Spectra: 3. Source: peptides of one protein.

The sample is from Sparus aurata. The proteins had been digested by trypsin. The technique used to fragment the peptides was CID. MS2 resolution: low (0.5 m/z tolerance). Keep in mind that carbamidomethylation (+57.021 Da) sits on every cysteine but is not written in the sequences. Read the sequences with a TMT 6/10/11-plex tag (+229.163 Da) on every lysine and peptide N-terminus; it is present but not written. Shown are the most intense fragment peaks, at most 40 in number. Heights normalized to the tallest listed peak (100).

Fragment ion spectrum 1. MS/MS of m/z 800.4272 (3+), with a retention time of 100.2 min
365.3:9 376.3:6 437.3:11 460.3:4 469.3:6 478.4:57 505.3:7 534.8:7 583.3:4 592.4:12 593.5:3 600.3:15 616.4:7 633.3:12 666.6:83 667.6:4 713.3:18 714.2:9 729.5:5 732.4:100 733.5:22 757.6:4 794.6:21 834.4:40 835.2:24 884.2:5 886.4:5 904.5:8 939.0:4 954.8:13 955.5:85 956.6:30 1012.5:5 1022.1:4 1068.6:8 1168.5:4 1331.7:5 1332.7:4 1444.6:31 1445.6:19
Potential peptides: {"QFQVPGPGQYIPEHSEK": "confident"}
Labelled peaks: 365.3 [y_4 2+], 376.3 [y_1], 478.4 [y_6 2+], 534.8 [y_7 2+], 592.4 [y_3], 593.5 [y_3 M+1], 633.3 [b_3], 666.6 [b_10 2+], 729.5 [y_4], 732.4 [b_4], 733.5 [b_4 M+1], 757.6 [y_11 2+], 794.6 [precursor-H2O 3+], 834.4 [y_13 2+], 884.2 [y_14 2+], 886.4 [b_6], 904.5 [b_14 2+], 955.5 [y_6], 956.6 [y_6 M+1], 1068.6 [y_7], 1331.7 [b_10], 1332.7 [b_10 M+1]

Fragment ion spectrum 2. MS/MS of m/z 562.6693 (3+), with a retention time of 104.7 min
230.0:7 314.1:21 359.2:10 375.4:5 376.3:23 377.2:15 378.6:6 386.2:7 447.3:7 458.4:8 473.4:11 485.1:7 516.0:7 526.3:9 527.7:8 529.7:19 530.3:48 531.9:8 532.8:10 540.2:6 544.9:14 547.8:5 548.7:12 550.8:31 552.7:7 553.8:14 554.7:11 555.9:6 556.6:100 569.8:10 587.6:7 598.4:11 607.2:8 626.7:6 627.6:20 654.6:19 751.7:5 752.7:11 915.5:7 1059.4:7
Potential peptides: {"GPIAALYGSPGPK": "confident"}
Labelled peaks: 314.1 [y_4 2+], 359.2 [y_1-NH3], 376.3 [y_1], 386.2 [y_6 2+], 458.4 [b_7 2+], 473.4 [y_2], 530.3 [y_3], 550.8 [y_9-H2O 2+], 556.6 [precursor-H2O 3+], 598.4 [b_11-H2O 2+], 607.2 [b_11 2+], 627.6 [y_4], 752.7 [b_6], 915.5 [b_7]

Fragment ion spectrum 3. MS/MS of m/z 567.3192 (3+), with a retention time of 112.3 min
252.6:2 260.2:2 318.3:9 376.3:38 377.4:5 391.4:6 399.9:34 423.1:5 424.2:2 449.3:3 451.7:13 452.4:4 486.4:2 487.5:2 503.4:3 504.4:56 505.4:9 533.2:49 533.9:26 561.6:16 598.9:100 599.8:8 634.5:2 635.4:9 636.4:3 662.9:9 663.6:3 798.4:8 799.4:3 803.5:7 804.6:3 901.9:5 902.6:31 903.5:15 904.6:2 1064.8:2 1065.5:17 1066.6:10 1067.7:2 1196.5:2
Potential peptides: {"VVDPYVYMQK": "confident"}
Labelled peaks: 318.3 [y_3 2+], 376.3 [y_1], 377.4 [y_1 M+1], 399.9 [y_4 2+], 449.3 [y_5 2+], 451.7 [b_6 2+], 486.4 [y_2-H2O], 504.4 [y_2], 505.4 [y_2 M+1], 533.2 [b_7 2+], 561.6 [precursor-H2O 3+], 598.9 [b_8 2+], 635.4 [y_3], 636.4 [y_3 M+1], 662.9 [b_9 2+], 798.4 [y_4], 799.4 [y_4 M+1], 803.5 [b_5], 804.6 [b_5 M+1], 902.6 [b_6], 903.5 [b_6 M+1], 1065.5 [b_7], 1066.6 [b_7 M+1]

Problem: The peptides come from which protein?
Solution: Tripartite motif containing 35-30 (cimap1b, A0A671YE86).

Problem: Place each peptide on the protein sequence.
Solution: GPIAALYGSPGPK (18-30), QFQVPGPGQYIPEHSEK (99-115), VVDPYVYMQK (189-198).

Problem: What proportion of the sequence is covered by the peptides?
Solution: Covered: 40 of 257 residues = 16%.